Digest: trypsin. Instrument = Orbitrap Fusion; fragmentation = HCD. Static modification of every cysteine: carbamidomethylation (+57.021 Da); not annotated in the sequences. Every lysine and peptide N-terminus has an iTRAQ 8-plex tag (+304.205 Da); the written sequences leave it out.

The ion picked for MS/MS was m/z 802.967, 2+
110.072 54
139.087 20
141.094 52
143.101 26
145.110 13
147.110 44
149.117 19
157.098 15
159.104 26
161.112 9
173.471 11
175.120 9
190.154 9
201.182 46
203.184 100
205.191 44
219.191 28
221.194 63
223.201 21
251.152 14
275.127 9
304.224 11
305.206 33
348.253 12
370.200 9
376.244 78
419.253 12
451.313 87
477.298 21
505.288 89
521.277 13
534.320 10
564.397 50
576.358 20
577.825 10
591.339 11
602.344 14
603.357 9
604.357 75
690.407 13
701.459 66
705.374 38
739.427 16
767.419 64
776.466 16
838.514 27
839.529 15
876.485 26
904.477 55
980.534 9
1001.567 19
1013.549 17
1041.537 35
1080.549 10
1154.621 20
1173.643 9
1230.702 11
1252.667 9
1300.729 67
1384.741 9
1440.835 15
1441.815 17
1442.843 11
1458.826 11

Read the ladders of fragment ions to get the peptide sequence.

The precursor m/z of 802.967 at charge 2+ translates to a neutral mass of 1603.919 Da.

y ladder, starting at 19.018 for water plus a proton, read from the C-terminus:
y1 451.313: +432.295 = K(+304.21)
y2 564.397: +113.084 = L/I
y3 701.459: +137.062 = H
y4 838.514: +137.055 = H
y5 1001.567: +163.053 = Y
What remains between the final y ion and the whole peptide (MH+)? 603.36 = a gap, perhaps L/I + W, after taking off the terminal +304.21

b series, read from the N-terminus, beginning at a proton (1.007):
b1 376.244: +375.237 = A with the terminal +304.21
b2 505.288: +129.044 = E
b3 604.357: +99.069 = V
b4 767.419: +163.062 = Y
b5 904.477: +137.058 = H
b6 1041.537: +137.060 = H
b7 1154.621: +113.084 = L/I
Last b ion to whole peptide (MH+, less water): 432.30 = K(+304.21)

Calculated mass 1603.930 Da; matched peptide AEVYHHLK. Telling L from I takes more than these masses.

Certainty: 99%
Interpreted peaks: {"imm H": 110.07, "a1+": 348.25, "b1+": 376.24, "y1+": 451.31, "a2+": 477.30, "b2+": 505.29, "b6++": 521.28, "y2+": 564.40, "a3+": 576.36, "b3+": 604.36, "y3+": 701.46, "a4+": 739.43, "b4+": 767.42, "y4+": 838.51, "a5+": 876.49, "b5+": 904.48, "y5+": 1001.57, "b6+": 1041.54, "b7+": 1154.62}